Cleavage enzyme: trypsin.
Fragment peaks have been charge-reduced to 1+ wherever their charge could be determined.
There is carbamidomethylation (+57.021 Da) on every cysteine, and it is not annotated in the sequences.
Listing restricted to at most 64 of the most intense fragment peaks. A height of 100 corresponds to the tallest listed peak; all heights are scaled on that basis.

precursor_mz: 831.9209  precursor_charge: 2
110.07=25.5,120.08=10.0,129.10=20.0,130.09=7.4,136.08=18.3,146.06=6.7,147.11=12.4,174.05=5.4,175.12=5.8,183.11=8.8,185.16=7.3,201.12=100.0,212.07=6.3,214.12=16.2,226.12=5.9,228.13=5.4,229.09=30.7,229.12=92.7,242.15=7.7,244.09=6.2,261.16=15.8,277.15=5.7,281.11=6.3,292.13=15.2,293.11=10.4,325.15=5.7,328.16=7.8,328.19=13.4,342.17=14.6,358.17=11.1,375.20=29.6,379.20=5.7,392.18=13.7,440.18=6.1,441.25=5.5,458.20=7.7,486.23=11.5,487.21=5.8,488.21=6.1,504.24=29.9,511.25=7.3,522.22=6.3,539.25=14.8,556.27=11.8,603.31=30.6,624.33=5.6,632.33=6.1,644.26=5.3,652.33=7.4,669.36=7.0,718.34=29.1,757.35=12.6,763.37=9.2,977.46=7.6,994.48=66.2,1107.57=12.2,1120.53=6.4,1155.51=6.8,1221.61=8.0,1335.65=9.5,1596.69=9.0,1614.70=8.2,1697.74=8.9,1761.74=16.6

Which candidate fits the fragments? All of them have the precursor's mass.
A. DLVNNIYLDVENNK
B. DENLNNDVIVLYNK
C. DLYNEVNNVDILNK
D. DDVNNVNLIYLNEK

(A)
Compare the matched b and y ions: 14 for A, 2 for B, 4 for C and 1 for D.

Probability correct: 0.99
Matched peaks:
201.12: a2
229.12: b2
994.48: y8
229.09: internal-NN
603.31: y5
504.24: y4
375.20: y3
718.34: y6
129.10: y1-H2O
136.08: immonium Y
214.12: internal-VN
261.16: y2
539.25: b5-NH3
342.17: internal-NNI
392.18: internal-YLD
328.19: b3
147.11: y1
1107.57: y9
556.27: b5
486.23: y4-H2O
358.17: y3-NH3
1335.65: y11
1221.61: y10
328.16: internal-VNN
977.46: y8-NH3
652.33: b6-NH3
130.09: y1-NH3
669.36: b6
244.09: internal-EN
487.21: y4-NH3
277.15: internal-IY
441.25: internal-LVNN
228.13: internal-NI